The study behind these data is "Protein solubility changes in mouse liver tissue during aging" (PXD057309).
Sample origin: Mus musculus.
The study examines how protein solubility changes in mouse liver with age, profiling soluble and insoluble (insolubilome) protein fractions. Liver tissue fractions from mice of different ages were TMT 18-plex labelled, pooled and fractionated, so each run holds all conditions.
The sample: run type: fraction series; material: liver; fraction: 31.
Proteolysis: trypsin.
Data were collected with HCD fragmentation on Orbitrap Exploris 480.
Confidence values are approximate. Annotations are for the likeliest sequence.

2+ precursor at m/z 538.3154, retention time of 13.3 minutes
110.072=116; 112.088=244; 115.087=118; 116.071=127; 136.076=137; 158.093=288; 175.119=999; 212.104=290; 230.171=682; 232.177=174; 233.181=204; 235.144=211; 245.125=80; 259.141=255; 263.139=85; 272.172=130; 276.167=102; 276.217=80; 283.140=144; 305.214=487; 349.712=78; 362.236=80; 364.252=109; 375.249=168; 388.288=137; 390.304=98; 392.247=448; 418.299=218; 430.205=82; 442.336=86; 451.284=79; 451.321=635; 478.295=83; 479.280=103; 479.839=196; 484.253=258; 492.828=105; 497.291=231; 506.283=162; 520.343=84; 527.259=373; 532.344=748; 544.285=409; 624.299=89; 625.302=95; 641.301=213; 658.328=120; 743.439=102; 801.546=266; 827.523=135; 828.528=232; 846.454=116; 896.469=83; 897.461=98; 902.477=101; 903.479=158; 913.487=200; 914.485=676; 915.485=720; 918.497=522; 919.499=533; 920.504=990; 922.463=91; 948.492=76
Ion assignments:
- 175.119: y1
- 544.285: y5
- 658.328: y6
- 418.299: b1
- 532.344: b2
- 743.439: b4
- 158.093: y1-NH3
- 245.125: y2-NH3
- 430.205: y4-NH3
- 527.259: y5-NH3
- 641.301: y6-NH3
- 390.304: a1
- 283.140: int PNA
- 112.088: imm(R-NH3)
- 305.214: whole tag
Candidates, best first:
1. (tmtpro)-LNPNASR (good, 95%)
PTMs: a TMTpro tag on the N-terminus; Formula: C39[13C]7H79N13[15N]2O14; Explained intensity: 30%; Bonds covered: 4 of 6; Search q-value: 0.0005; Protein's organism: Mus musculus